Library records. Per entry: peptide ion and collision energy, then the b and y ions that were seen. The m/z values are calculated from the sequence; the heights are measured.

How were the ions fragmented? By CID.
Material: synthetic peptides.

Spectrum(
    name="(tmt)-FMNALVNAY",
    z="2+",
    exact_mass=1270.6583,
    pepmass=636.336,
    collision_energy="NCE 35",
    peaks=[
    (253.118,12,"y2"),
    (367.161,29,"y3"),
    (466.230,12,"y4"),
    (693.359,12,"b4"),
    (806.443,71,"b5"),
    (905.512,100,"b6"),
    (1019.555,24,"b7")
]
)

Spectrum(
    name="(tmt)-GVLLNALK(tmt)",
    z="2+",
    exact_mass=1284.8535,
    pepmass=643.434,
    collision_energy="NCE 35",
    peaks=[
    (287.192,32,"b1"),
    (376.276,95,"y1"),
    (386.260,75,"b2"),
    (489.360,57,"y2"),
    (499.344,100,"b3"),
    (500.342,21,"y7(2+)"),
    (560.397,51,"y3"),
    (612.428,88,"b4"),
    (674.440,97,"y4"),
    (726.471,54,"b5"),
    (787.524,69,"y5"),
    (797.508,53,"b6"),
    (900.608,67,"y6"),
    (910.592,57,"b7"),
    (999.676,16,"y7")
]
)

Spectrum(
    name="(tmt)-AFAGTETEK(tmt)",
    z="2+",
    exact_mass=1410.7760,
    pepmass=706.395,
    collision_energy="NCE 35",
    peaks=[
    (301.207,55,"b1"),
    (376.276,61,"y1"),
    (447.243,5,"y6(2+)"),
    (448.276,79,"b2"),
    (505.318,19,"y2"),
    (519.313,61,"b3"),
    (556.295,2,"y8(2+)"),
    (576.334,25,"b4"),
    (606.366,77,"y3"),
    (677.382,27,"b5"),
    (735.409,20,"y4"),
    (806.425,53,"b6"),
    (836.456,28,"y5"),
    (893.478,100,"y6"),
    (907.472,14,"b7"),
    (964.515,90,"y7"),
    (1036.515,50,"b8"),
    (1111.583,93,"y8")
]
)

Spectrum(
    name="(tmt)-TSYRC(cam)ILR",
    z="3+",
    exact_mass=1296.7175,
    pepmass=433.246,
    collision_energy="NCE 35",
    peaks=[
    (175.119,26,"y1"),
    (201.147,1,"y3(2+)"),
    (281.163,5,"y4(2+)"),
    (288.203,16,"y2"),
    (331.218,5,"b1"),
    (359.213,6,"y5(2+)"),
    (369.211,32,"b4(2+)"),
    (401.287,22,"y3"),
    (418.250,84,"b2"),
    (440.745,4,"y6(2+)"),
    (449.226,18,"b5(2+)"),
    (484.261,6,"y7(2+)"),
    (505.768,41,"b6(2+)"),
    (561.318,54,"y4"),
    (562.310,100,"b7(2+)"),
    (581.313,15,"b3"),
    (737.414,1,"b4"),
    (880.482,3,"y6"),
    (1010.529,1,"b6")
]
)

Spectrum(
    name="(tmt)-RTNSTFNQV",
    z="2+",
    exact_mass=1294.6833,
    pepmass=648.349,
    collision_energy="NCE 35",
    peaks=[
    (246.145,1,"y2"),
    (344.701,2,"b4(2+)"),
    (360.188,2,"y3"),
    (386.271,2,"b1"),
    (395.224,1,"b5(2+)"),
    (468.759,3,"b6(2+)"),
    (525.780,24,"b7(2+)"),
    (589.809,100,"b8(2+)"),
    (601.362,3,"b3"),
    (608.304,1,"y5"),
    (688.394,2,"b4"),
    (789.442,3,"b5"),
    (936.510,8,"b6"),
    (1050.553,9,"b7")
]
)

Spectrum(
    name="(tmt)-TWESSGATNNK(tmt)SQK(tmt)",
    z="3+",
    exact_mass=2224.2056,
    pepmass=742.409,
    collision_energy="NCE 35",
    peaks=[
    (331.218,18,"b1"),
    (376.276,23,"y1"),
    (504.334,11,"y2"),
    (517.297,11,"b2"),
    (531.837,12,"y5(2+)"),
    (588.859,14,"y6(2+)"),
    (591.366,32,"y3"),
    (646.340,38,"b3"),
    (674.901,9,"y8(2+)"),
    (703.412,28,"y9(2+)"),
    (746.928,5,"y10(2+)"),
    (790.444,86,"y11(2+)"),
    (817.931,26,"b11(2+)"),
    (820.404,11,"b5"),
    (854.965,34,"y12(2+)"),
    (861.447,18,"b12(2+)"),
    (877.425,9,"b6"),
    (925.476,32,"b13(2+)"),
    (948.624,100,"y4"),
    (1049.510,11,"b8"),
    (1062.667,5,"y5"),
    (1163.553,6,"b9"),
    (1176.710,5,"y6"),
    (1277.758,6,"y7"),
    (1405.816,3,"y9")
]
)

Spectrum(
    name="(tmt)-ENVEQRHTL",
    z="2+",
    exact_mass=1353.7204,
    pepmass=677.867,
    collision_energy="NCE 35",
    peaks=[
    (233.150,2,"y2"),
    (359.213,17,"b1"),
    (370.208,13,"y3"),
    (473.256,11,"b2"),
    (493.267,35,"b6(2+)"),
    (526.310,9,"y4"),
    (561.796,28,"b7(2+)"),
    (572.324,24,"b3"),
    (612.320,28,"b8(2+)"),
    (654.368,100,"y5"),
    (701.367,91,"b4"),
    (783.411,16,"y6"),
    (829.425,13,"b5"),
    (882.479,8,"y7"),
    (985.526,26,"b6"),
    (996.522,31,"y8"),
    (1122.585,3,"b7")
]
)

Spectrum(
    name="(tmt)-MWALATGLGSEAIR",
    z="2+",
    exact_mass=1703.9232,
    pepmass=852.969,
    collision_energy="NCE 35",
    peaks=[
    (288.203,2,"y2"),
    (359.240,16,"y3"),
    (361.211,39,"b1"),
    (488.283,1,"y4"),
    (547.290,50,"b2"),
    (575.315,5,"y5"),
    (579.828,2,"y12(2+)"),
    (618.327,70,"b3"),
    (632.336,24,"y6"),
    (731.411,68,"b4"),
    (745.420,10,"y7"),
    (802.448,100,"b5"),
    (903.496,81,"b6"),
    (960.517,17,"b7"),
    (974.527,76,"y10"),
    (1073.602,17,"b8"),
    (1087.611,59,"y11"),
    (1130.623,7,"b9"),
    (1158.648,62,"y12"),
    (1217.655,3,"b10"),
    (1344.727,70,"y13"),
    (1346.698,15,"b11"),
    (1417.735,8,"b12"),
    (1530.819,9,"b13")
]
)